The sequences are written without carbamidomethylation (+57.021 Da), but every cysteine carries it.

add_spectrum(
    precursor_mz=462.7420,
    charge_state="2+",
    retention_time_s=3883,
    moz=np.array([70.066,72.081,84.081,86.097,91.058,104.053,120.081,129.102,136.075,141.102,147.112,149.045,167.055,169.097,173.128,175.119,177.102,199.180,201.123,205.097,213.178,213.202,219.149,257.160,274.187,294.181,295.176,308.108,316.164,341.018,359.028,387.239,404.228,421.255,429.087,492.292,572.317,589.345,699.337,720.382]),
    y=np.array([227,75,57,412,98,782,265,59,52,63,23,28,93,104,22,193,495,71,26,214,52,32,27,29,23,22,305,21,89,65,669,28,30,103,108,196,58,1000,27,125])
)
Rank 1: GFMPAFVR
Match probability: 99%
PTMs: none | Monoisotopic mass: 923.4687 Da | Order not shown by the fragments: G1-F2
Labelled peaks: 70.066 is Imm-P, 72.081 is Imm-V, 104.053 is Imm-M, 120.081 is Imm-F, 141.102 is internal-PA-CO, 169.097 is internal-PA, 175.119 is y1, 177.102 is a2, 205.097 is b2, 257.160 is y2-NH3, 274.187 is y2, 295.176 is y5^2+, 316.164 is internal-PAF, 404.228 is y3-NH3, 421.255 is y3, 492.292 is y4, 572.317 is y5-NH3, 589.345 is y5, 720.382 is y6

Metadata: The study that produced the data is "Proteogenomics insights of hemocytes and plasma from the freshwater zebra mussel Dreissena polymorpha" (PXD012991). The origin of the sample is Dreissena polymorpha. The proteins underwent trypsin digestion. Mass spectrometer used: Q Exactive.